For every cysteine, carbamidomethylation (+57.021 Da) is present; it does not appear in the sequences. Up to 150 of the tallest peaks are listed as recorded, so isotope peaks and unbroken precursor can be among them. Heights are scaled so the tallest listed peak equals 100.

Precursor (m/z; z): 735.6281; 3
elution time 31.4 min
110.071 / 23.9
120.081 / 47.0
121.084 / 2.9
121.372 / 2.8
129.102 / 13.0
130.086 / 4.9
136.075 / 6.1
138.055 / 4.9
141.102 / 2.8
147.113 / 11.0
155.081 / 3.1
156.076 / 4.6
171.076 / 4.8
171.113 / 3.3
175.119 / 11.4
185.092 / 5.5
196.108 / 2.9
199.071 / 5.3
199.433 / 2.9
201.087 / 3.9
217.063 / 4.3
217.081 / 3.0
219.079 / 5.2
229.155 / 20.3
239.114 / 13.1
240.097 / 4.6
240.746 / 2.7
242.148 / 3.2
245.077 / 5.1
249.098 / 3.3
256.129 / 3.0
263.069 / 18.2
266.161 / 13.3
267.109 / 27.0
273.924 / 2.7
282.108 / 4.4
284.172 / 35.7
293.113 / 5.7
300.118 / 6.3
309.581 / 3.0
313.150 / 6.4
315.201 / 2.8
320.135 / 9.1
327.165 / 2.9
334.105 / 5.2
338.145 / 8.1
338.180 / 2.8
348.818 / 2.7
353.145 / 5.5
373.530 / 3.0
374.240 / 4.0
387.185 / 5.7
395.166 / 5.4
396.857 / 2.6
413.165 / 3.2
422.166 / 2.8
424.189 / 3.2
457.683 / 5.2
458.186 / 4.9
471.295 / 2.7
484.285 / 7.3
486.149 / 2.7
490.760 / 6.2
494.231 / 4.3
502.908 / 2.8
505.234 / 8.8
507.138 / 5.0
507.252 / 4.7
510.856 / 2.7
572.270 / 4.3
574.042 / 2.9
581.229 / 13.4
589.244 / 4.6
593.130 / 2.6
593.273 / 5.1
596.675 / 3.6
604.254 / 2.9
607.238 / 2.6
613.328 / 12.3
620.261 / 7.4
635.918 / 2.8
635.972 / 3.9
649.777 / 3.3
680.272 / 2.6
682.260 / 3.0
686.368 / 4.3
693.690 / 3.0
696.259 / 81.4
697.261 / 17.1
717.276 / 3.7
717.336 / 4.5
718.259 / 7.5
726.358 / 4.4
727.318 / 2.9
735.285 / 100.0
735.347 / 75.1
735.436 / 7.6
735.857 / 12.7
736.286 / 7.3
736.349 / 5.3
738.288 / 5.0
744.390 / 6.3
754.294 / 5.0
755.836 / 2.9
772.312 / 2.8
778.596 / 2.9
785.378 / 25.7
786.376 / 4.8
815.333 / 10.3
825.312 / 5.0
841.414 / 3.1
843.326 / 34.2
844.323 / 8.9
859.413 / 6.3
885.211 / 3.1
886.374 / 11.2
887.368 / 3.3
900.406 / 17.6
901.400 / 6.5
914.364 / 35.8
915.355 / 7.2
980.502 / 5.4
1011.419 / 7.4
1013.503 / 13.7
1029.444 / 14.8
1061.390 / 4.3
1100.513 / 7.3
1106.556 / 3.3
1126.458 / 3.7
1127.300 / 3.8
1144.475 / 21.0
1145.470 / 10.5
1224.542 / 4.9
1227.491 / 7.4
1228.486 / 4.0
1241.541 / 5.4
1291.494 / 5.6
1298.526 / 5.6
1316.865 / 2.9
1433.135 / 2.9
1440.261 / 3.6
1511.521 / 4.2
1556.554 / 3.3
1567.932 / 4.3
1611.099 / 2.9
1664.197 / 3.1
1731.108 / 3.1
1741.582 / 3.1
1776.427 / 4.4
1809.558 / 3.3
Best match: HEAGGEDFAM[Oxidation]DEDGDESIHK [99%]
Molecular formula: C89H129N25O39S
Calculated monoisotopic mass: 2203.8600 Da
Precursor error: +1.1 ppm
Intensity explained: 50%
Backbone bonds with an ion: 15 of 19
Source protein: RNA-binding protein 8A (RBM8A, Q9Y5S9)
Organism: Homo sapiens
Observed mass: 2203.862 Da
Fragment ions:
| m/z | ion |
|---|---|
| 147.11 | y(1) |
| 284.17 | y(2) |
| 484.29 | y(4) |
| 613.33 | y(5) |
| 785.38 | y(7) |
| 900.41 | y(8) |
| 1029.44 | y(9) |
| 1144.48 | y(10) |
| 1291.49 | y(11) |
| 267.11 | b(2) |
| 338.15 | b(3) |
| 395.17 | b(4) |
| 581.23 | b(6) |
| 696.26 | b(7) |
| 843.33 | b(8) |
| 422.17 | b(8)^2 |
| 914.36 | b(9) |
| 457.68 | b(9)^2 |
| 1061.39 | b(10) |
| 129.10 | y(1)-18 |
| 130.09 | y(1)-17 |
| 266.16 | y(2)-18 |
| 1126.46 | y(10)-18 |
| 249.10 | b(2)-18 |
| 320.14 | b(3)-18 |
| 825.31 | b(8)-18 |
| 413.17 | b(8)-18^2 |
| 239.11 | a(2) |
| 815.33 | a(8) |
| 886.37 | a(9) |
| 199.07 | internal-ES-18 |
| 201.09 | internal-EA |
| 217.08 | internal-ES |
| 219.08 | internal-AM[Oxidation] |
| 245.08 | internal-ED |
| 263.07 | internal-M[Oxidation]D |
| 334.11 | internal-AM[Oxidation]D |
| 338.18 | internal-SIH |
| 507.14 | internal-M[Oxidation]DED |
| 110.07 | imm H |
| 120.08 | imm F |
| 121.08 | imm F isotope |
| 458.19 | b(9)^2 isotope |
| 697.26 | b(7) isotope |
| 786.38 | y(7) isotope |
| 844.32 | b(8) isotope |
| 1145.47 | y(10) isotope |

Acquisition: Sample source (organism): Homo sapiens. Sample conditions: clinical group: histologically normal; time: adult; material: retina; extract: basic reversed-phase peptide fractionation; method: basic reversed-phase fractionation, LTQ Orbitrap Elite; fraction: 10. Fragmentation used: HCD.